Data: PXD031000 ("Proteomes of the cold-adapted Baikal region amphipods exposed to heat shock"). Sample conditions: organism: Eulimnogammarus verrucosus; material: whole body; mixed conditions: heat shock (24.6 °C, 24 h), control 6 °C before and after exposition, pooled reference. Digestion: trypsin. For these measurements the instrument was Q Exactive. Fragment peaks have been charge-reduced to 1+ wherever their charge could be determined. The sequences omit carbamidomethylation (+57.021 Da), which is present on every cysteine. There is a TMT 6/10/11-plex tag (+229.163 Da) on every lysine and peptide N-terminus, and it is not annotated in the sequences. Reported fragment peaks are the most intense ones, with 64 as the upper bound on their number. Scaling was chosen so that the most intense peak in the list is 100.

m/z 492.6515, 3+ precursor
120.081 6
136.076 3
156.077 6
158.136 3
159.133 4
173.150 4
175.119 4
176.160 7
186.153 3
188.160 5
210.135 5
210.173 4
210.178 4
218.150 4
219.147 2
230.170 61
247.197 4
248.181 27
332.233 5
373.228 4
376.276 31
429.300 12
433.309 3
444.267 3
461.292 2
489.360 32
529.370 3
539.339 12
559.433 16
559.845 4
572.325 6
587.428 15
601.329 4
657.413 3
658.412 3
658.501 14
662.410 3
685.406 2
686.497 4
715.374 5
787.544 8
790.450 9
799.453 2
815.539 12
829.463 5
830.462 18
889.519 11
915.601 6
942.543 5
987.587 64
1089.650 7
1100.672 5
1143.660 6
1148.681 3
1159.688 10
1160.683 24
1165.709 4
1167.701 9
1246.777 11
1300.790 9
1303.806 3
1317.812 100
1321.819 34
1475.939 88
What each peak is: y1 376.276; y2 489.360; y5 790.450; y6 889.519; b1 587.428; b2 686.497; b3 815.539; b5 987.587; b6 1100.672; a1 559.433; a2 658.501; a3 787.544; precursor 1475.939; intact tag 230.170
Top candidate: KVEGDLK
Estimated probability: 95%
Could also be: none
Mods: only the fixed ones
Molecular formula: C58[13C]12H121N12[15N]3O18
Theoretical neutral mass: 1474.9328 Da
Precursor mass error: -0.1 ppm
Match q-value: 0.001
Neutral mass: 1474.933 Da